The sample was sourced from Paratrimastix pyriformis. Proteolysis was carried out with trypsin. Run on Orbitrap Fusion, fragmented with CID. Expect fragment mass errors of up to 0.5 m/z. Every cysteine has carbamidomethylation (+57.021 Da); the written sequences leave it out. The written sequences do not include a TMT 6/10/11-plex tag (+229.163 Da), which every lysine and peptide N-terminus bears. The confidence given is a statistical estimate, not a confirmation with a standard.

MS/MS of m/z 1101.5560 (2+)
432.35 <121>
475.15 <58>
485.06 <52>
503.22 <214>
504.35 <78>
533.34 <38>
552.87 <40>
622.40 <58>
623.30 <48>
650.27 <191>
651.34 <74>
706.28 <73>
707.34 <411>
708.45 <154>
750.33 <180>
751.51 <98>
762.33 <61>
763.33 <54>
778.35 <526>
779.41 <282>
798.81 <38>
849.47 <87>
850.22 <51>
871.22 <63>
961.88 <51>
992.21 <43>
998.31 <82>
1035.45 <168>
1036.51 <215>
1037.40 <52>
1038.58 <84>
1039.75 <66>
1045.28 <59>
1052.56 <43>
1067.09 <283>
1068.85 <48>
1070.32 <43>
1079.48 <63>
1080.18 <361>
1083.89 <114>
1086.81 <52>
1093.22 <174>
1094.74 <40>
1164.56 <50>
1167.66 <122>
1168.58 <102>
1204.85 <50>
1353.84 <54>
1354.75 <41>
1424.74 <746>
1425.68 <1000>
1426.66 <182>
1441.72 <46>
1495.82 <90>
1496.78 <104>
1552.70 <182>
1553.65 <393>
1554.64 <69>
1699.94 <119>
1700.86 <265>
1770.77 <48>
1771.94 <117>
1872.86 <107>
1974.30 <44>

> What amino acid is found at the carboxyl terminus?
It is arginine (R).

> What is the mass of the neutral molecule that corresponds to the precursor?
Subtract 1.00728 from the m/z and multiply the result by 2: 2201.097 Da.

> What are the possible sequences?
1. TTAFGAPYEWSTQASLSR | firm

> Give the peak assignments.
432.35 b2; 475.15 a3; 485.06 b3-H2O; 503.22 b3; 504.35 b3 M+1; 533.34 y5; 622.40 a4; 650.27 b4; 651.34 b4 M+1; 707.34 b5; 708.45 b5 M+1; 750.33 a6; 762.33 y7; 778.35 b6; 779.41 b6 M+1; 849.47 y8; 1035.45 y9; 1038.58 b8; 1039.75 b8 M+1; 1164.56 y10; 1167.66 b9; 1168.58 b9 M+1; 1353.84 b10; 1354.75 b10 M+1; 1424.74 y12; 1495.82 y13; 1496.78 y13 M+1; 1552.70 y14; 1699.94 y15; 1770.77 y16

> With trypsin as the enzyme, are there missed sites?
Missed cleavages: none.

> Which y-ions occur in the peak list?
y5, y7, y8, y9, y10, y12, y13, y14, y15 and y16.

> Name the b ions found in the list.
b2, b3, b4, b5, b6, b8, b9 and b10.

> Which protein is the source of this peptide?
Uncharacterized protein (PAPYR_1508, A0ABQ8URS9), residues 467 to 484.